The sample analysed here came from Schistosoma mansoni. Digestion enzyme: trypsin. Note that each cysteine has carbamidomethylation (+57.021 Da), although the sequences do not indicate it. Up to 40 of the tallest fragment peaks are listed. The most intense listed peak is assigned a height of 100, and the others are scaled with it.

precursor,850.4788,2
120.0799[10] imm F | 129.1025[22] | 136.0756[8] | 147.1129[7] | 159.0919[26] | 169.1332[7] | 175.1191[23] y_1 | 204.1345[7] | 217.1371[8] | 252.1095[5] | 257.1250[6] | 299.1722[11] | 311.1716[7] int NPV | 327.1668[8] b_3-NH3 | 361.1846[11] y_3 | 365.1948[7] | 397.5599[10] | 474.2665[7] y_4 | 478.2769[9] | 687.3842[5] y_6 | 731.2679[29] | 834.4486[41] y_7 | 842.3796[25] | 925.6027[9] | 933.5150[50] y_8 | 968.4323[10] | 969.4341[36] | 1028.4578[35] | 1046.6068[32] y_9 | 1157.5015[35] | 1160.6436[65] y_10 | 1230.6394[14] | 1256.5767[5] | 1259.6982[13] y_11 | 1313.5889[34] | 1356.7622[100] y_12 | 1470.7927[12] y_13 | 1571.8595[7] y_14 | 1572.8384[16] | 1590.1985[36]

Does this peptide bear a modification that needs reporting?
No reportable modification.

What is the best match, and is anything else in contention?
{"KTNPVNLVFNVIGER": "99%"}
Further peaks fit a co-eluting peptide: NSWGVEWGENGYFR [z=2] - 842.3796 -> y_7 | 1028.4578 -> y_8 | 1157.5015 -> y_9 | 1256.5767 -> y_10 | 1313.5889 -> y_11